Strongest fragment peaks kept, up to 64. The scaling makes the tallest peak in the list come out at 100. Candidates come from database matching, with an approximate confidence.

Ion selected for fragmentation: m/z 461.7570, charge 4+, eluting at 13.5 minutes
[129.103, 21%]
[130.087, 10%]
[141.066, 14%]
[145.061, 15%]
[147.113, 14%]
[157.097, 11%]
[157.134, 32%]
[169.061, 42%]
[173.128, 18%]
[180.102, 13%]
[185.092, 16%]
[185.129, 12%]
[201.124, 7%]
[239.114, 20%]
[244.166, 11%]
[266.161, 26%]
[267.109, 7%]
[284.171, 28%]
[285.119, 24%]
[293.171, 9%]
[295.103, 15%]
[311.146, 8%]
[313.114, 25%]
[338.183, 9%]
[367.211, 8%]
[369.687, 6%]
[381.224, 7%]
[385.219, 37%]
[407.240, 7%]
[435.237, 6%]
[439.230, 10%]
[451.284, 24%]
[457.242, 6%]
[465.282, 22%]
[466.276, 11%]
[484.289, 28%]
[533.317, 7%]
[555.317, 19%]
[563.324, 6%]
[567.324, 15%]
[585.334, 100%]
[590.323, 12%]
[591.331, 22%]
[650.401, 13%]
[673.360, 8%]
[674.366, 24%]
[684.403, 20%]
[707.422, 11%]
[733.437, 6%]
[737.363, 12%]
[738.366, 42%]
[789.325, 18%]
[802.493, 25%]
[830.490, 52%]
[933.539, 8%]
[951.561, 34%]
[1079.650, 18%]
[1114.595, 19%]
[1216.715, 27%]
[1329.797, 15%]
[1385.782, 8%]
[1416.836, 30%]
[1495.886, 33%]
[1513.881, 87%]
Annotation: 129.103 y1-H2O, 130.087 y1-NH3, 145.061 int. GS, 147.113 y1, 157.097 int. SP-CO, 169.061 b2-H2O, 173.128 int. SI-CO, 185.092 int. SP, 201.124 int. SI, 239.114 int. TH, 266.161 y2-H2O, 284.171 y2, 293.171 y5^2, 313.114 b4-H2O, 338.183 int. SIH, 367.211 y3-H2O, 385.219 y3, 435.237 int. PSIH, 439.230 int. TVTH, 466.276 y4-H2O, 484.289 y4, 567.324 y5-H2O, 585.334 y5, 684.403 y6, 951.561 y9, 1079.650 y10, 1216.715 y11, 1329.797 y12, 1416.836 y13, 1513.881 y14
Possible sequences:
  EGGSPSIHKGPLVTVTHK (confidence 0.99)
Modifications: none; Calculated mass: 1842.9952 Da; Mass error: +2.0 ppm; Intensity explained: 56%; Bonds covered: 12 of 17; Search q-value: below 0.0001; From protein: homoisocitrate dehydrogenase (SMACR_00496, A0A8S9A0K1); Protein positions: 177-194

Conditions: Source organism: Sordaria macrospora. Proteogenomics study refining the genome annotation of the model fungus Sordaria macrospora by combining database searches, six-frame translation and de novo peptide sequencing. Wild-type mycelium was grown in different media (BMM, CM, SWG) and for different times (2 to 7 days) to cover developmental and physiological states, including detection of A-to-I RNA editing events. The sample: strain: R19027 (wild type); genotype: wild type; genome: PRJNA391581; material: mycelium; time: 7 days; medium: BMM liquid medium; method: trypsin digestion, pH 8. Proteins were proteolysed with trypsin.